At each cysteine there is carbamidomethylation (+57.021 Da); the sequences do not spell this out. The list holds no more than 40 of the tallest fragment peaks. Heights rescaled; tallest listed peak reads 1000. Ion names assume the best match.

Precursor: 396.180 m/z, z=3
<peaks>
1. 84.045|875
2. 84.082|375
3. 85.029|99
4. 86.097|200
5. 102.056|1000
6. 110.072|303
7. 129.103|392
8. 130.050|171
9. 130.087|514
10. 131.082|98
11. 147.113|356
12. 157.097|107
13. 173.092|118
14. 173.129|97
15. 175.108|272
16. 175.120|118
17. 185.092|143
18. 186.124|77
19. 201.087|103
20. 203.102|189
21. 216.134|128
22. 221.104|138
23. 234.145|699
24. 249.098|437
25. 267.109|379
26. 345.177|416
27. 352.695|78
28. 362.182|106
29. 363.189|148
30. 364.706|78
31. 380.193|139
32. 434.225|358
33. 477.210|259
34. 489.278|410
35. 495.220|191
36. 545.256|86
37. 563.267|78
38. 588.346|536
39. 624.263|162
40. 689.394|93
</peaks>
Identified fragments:
mz,ion
147.113,y1+ +K
234.145,y2+ +S
363.189,y3+ +E
434.225,y4+ +A
563.267,y5+ +E
267.109,b2+ +EH
380.193,b3+ +L
495.220,b4+ +D
624.263,b5+ +E
129.103,y1-H2O+
130.087,y1-NH3+
216.134,y2-H2O+
345.177,y3-H2O+
173.092,y3-H2O++
545.256,y5-H2O+
249.098,b2-H2O+
362.182,b3-H2O+
477.210,b4-H2O+
102.056,a1+
201.087,EA internal
84.045,immonium E-H2O
84.082,immonium K-NH3
86.097,immonium L/I
110.072,immonium H
Peptide candidates:
1. EHLDEEAESK, probability 0.99
PTMs: none
Formula: C48H75N13O22
Intensity explained: 74%
Bonds covered: 8 of 9
Measured neutral mass: 1185.518 Da
Order taken from the database: E1-H2

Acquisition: Proteins were subjected to digestion with trypsin. Fragmentation by HCD.